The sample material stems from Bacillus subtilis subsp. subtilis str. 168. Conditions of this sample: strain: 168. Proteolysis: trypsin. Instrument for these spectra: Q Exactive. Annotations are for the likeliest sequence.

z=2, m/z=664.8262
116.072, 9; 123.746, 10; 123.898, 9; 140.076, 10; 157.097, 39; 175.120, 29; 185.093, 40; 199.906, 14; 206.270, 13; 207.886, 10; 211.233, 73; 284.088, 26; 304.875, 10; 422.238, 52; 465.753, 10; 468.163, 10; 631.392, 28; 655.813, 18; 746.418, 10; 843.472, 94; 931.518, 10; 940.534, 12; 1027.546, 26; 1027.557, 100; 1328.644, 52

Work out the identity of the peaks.
* 157.097 = internal-PS-CO
* 175.120 = y1
* 185.093 = internal-PS
* 284.088 = b3-H2O
* 422.238 = y8^2+
* 465.753 = y9^2+
* 631.392 = y6
* 746.418 = y7
* 843.472 = y8
* 1027.557 = y10
* 1328.644 = parent

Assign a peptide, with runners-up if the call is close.
EGDPSPDGKGTIR
Estimated probability: 0.99

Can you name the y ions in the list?
y1, y6, y7, y8, y9 and y10.

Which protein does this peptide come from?
Proline--tRNA ligase (proS, O31755), residues 389 to 401.

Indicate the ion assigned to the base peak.
The identity of the m/z 1027.557 peak is y10: the last 10 residues (PSPDGKGTIR), charge 1+.

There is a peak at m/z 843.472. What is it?
Ion: y8. m/z: 843.472. Corresponds to the last 8 residues (PDGKGTIR), charge 1+.